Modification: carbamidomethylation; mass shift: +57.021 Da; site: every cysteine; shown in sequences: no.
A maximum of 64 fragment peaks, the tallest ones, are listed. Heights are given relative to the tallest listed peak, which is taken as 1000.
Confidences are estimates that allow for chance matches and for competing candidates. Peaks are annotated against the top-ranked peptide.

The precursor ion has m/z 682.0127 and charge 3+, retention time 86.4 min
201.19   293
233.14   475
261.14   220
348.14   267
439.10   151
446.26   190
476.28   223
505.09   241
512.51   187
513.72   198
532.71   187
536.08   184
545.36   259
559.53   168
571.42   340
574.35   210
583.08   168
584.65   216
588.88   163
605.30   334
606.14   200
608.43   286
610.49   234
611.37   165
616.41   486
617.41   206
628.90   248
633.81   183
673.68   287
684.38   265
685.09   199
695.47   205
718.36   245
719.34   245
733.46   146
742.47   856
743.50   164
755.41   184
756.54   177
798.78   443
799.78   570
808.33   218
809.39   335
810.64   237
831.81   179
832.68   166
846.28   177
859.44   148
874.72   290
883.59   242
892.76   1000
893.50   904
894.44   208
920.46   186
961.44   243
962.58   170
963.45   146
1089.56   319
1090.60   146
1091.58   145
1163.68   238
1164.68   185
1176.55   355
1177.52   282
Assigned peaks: 476.28 y4 | 605.30 y5 | 718.36 y6 | 961.44 y8 | 1089.56 y9 | 545.36 y9(2+) | 1176.55 y10 | 588.88 y10(2+) | 808.33 y14(2+) | 892.76 y16(2+) | 261.14 b2 | 755.41 b7 | 233.14 a2 | 962.58 y8 M+1 | 1090.60 y9 M+1 | 1177.52 y10 M+1
Best candidate: FLPAPTQLSQDQLEAEEK - high, 99%
PTMs: none; Mass error: +0.1 ppm; Matched intensity: 28%; Backbone bonds with an ion: 9 of 17; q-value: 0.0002; Source protein: SNW domain-containing protein 1 (SNW1, Q13573); Location: 6-23; Organism: Homo sapiens; Precursor neutral mass: 2043.016 Da; Peptide ends: one end was not made by the enzyme; Order taken from the database: F1-L2, P3-A4, P5-Q7, D11-Q12, A15-K18

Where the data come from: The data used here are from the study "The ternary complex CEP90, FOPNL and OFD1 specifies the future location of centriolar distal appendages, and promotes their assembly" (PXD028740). This sample is of Homo sapiens origin. The sample: strain: HEK293 Flp-In T-REx; material: centrosome-nucleus complexes; extract: streptavidin pull-down (BioID). The peptides result from digestion with trypsin. The mass spectrometer used was Orbitrap Fusion, with CID as the fragmentation method. Fragments were measured at unit resolution, so match them within 0.5 m/z.